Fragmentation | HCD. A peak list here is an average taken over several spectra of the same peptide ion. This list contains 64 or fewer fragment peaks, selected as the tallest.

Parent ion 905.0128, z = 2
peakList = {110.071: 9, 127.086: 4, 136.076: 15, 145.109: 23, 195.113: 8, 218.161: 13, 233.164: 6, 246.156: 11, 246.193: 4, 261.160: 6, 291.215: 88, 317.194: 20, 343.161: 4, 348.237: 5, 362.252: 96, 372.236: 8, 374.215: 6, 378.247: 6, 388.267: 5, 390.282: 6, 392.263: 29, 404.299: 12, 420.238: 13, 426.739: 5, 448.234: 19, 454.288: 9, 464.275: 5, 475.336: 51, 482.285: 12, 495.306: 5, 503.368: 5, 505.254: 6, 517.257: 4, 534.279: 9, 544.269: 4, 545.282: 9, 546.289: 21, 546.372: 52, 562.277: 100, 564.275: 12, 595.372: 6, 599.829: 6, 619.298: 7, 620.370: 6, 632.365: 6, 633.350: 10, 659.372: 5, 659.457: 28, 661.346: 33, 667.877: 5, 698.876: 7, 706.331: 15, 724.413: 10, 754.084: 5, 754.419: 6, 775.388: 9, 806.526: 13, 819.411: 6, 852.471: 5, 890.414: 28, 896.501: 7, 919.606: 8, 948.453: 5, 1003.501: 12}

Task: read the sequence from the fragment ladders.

Charge 2+ and m/z 905.0128 put the neutral mass of the precursor at 1808.011 Da.

y fragments, read from the C-terminus, starting with one water and one proton (19.018):
y1 291.215: +272.197 = K(+144.10)
y2 362.252: +71.037 = A
y3 475.336: +113.084 = L/I
y4 546.372: +71.036 = A
y5 659.457: +113.085 = L/I
y6 806.526: +147.069 = F
y7 919.606: +113.080 = L/I
What is left from the last y ion to MH+: 889.41 = an unresolved gap

Reading the b ions from the N-terminus, with a proton (1.007) as the start:
b1 246.156: +245.149 = T with the terminal +144.10
b2 317.194: +71.038 = A
b3 448.234: +131.040 = M
b4 562.277: +114.043 = N
b5 661.346: +99.069 = V
b6 775.388: +114.042 = N
b7 890.414: +115.026 = D
b8 1003.501: +113.087 = L/I

Record: peptide [iTRAQ4plex]-TAMNVNDLFLAIAK[iTRAQ4plex], matched; mass 1808.011 Da, calculated. The mass differences alone cannot distinguish L from I.

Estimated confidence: 99%
Peak annotations:
145.109 intact tag
218.161 a1
233.164 int(LF-CO)
246.156 b1
261.160 int(LF)
291.215 y1
317.194 b2
343.161 int(NDL)
362.252 y2
420.238 a3
448.234 b3
475.336 y3
534.279 a4
544.269 b4-H2O
546.372 y4
562.277 b4
633.350 a5
659.457 y5
661.346 b5
775.388 b6
806.526 y6
890.414 b7
896.501 precursor-NH3^2
919.606 y7
1003.501 b8